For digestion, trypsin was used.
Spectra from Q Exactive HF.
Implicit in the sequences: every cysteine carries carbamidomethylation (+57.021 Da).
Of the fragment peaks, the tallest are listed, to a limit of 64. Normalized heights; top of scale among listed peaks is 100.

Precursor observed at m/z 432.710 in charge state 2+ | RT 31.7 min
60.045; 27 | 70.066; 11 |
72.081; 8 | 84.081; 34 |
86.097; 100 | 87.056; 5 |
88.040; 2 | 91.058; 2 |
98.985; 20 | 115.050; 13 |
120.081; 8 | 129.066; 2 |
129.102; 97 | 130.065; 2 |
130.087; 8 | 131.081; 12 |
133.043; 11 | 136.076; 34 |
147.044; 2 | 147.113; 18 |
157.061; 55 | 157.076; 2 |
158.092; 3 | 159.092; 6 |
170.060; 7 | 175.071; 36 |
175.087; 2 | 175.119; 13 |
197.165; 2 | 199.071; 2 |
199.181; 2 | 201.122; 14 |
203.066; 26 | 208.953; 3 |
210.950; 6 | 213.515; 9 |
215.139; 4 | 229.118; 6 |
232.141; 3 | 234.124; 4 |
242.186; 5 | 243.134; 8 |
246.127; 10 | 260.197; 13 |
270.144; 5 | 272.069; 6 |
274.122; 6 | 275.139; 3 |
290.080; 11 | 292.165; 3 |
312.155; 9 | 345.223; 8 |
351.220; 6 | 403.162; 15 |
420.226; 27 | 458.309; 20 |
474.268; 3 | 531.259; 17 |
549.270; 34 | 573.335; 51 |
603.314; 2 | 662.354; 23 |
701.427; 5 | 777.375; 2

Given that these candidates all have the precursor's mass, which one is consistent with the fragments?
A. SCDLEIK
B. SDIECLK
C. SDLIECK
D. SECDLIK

B = SDIECLK. A count of matched b and y ions gives 3 for A, 8 for B, 6 for C and 3 for D.

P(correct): 99%
Peaks accounted for: a1 = 60.045, imm. K-NH3 = 84.081, imm. L/I = 86.097, imm. D = 88.040, y1-H2O = 129.102, y1-NH3 = 130.087, imm. C(cam) = 133.043, y1 = 147.113, a2 = 175.071, b2 = 203.066, y2-H2O = 242.186, y2 = 260.197, y4^2+ = 275.139, IEC internal = 403.162, y3 = 420.226, y4-H2O = 531.259, y4 = 549.270, y5 = 662.354, y6 = 777.375
Another precursor seems to contribute: YKDLLGR, 2+, precursor 432.75. Ions: y1 = 175.119, y2 = 232.141, b2 = 292.165, y3 = 345.223, y4 = 458.309, y5 = 573.335, y6 = 701.427